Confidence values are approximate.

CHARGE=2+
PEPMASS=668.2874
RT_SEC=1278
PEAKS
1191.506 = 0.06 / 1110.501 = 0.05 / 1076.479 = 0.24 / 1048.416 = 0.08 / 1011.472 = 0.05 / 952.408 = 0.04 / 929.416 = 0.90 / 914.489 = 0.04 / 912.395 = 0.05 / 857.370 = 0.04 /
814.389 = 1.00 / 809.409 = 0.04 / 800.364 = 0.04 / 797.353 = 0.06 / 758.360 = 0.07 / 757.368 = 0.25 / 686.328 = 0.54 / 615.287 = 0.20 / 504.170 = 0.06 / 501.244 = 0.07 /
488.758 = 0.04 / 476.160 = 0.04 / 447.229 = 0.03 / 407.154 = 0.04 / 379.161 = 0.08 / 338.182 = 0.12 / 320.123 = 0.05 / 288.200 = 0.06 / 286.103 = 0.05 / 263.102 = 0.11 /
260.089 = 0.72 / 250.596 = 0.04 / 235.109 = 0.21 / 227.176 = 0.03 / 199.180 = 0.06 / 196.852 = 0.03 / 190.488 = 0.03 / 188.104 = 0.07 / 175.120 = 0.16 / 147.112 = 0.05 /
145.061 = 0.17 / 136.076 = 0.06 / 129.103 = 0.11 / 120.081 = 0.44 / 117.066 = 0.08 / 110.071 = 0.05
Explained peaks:
a2 117.066
imm F 120.081
imm Y 136.076
b2 145.061
y1 175.120
int. DF-CO 235.109
b3 260.089
int. DF 263.102
int. GDF 320.123
y2 338.182
a4 379.161
b4 407.154
y3 501.244
b5-H2O 504.170
y4 615.287
y5 686.328
y6 757.368
y7-NH3 797.353
y7 814.389
y8-NH3 912.395
y8 929.416
y9 1076.479
y10 1191.506
Candidates, best first:
- SGDFDGAANYYR (very high, 99%)
Modified residues: none | Formula: C58H78N16O21 | Monoisotopic mass: 1334.5527 Da | Backbone bonds with an ion: 10 of 11 | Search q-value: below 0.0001 | Residues the ladder does not order: S1-G2

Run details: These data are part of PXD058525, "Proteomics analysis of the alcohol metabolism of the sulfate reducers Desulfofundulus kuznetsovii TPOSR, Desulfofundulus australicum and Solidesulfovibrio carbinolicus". Recorded for this sample: material: cells; genotype: wild type; treatment: electron donor: ethanol; dose: 20 mM; medium: sulfate basal medium with cobalt and vitamin B12; time: mid-exponential phase. Cleavage enzyme: trypsin. Peptides were fragmented with HCD and the spectra were recorded on Orbitrap Exploris 480.